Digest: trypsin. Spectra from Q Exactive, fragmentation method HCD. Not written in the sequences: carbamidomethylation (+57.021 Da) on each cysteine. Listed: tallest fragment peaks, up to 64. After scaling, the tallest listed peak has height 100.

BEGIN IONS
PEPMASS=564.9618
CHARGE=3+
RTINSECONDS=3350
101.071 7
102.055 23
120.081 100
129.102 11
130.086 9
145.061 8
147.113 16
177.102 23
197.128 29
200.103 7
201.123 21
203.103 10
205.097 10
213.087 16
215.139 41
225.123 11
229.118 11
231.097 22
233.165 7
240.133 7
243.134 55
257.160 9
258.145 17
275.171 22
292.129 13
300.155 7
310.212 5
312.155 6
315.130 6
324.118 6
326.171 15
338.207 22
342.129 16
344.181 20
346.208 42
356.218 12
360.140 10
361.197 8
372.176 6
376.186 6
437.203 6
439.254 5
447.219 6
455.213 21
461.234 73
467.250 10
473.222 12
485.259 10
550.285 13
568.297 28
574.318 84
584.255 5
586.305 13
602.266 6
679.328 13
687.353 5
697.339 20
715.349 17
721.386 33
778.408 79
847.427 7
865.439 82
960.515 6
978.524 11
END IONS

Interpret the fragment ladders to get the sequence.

The precursor ion (m/z 564.9618, charge 3+) has a neutral mass of 1691.864 Da.

y series (read from the C-terminus; start 19.018, water plus a proton):
y1 147.113: +128.095 = K
y2 275.171: +128.058 = Q
y3 346.208: +71.037 = A
y4 461.234: +115.026 = D
y5 574.318: +113.084 = L/I
y6 721.386: +147.068 = F
y7 778.408: +57.022 = G
y8 865.439: +87.031 = S
y9 978.524: +113.085 = L/I
Step from the last y ion to MH+: 714.35 = a gap of unknown composition

The b-ion series, read from the N-terminus, with a start of 1.007 (one proton):
b2 243.134: +242.127 = possibly E + L/I, or K + N (order not shown)
b3 356.218: +113.084 = L/I
b4 485.259: +129.041 = a mass that would fit E
b5 586.305: +101.046 = T
b6 715.349: +129.044 = E

These steps get as far as <242.127>L<129.041>TELSGFLDAQK, leaving the gaps open. Leu and Ile weigh the same, so both are written L.

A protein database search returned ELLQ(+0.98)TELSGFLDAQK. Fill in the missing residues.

242.127 = EL (calculated 242.127)
129.041 = Q(+0.98) (calculated 129.043)
Peptide mass: 1691.862 Da (calculated).

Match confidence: 0.99
Fragment assignments: 120.081 is F immonium, 574.318 is y5, 865.439 is y8, 778.408 is y7, 461.234 is y4, 243.134 is b2, 346.208 is y3, 215.139 is a2, 721.386 is y6, 568.297 is b5-H2O, 177.102 is internal GF-CO, 102.055 is a1, 338.207 is b3-H2O, 275.171 is y2, 231.097 is internal Q(+0.98)T, 201.123 is internal LS, 697.339 is b6-H2O, 344.181 is internal LQ(+0.98)T, 715.349 is b6, 258.145 is y2-NH3, 342.129 is internal Q(+0.98)TE-H2O, 213.087 is internal Q(+0.98)T-H2O, 147.113 is y1, 326.171 is internal LQ(+0.98)T-H2O, 292.129 is internal SGF, 586.305 is b5, 356.218 is b3, 473.222 is internal LQ(+0.98)TE, 978.524 is y9, 129.102 is y1-H2O, 229.118 is internal LD, 225.123 is b2-H2O, 485.259 is b4, 203.103 is internal Q(+0.98)T-CO, 360.140 is internal Q(+0.98)TE, 205.097 is internal GF, 467.250 is b4-H2O, 130.086 is y1-NH3, 257.160 is y2-H2O, 361.197 is y6^2+, 145.061 is internal SG, 300.155 is internal LDA, 101.071 is Q immonium, 847.427 is y8-H2O, 200.103 is internal AQ, 315.130 is internal DAQ, 376.186 is internal FLD, 960.515 is y9-H2O, 687.353 is a6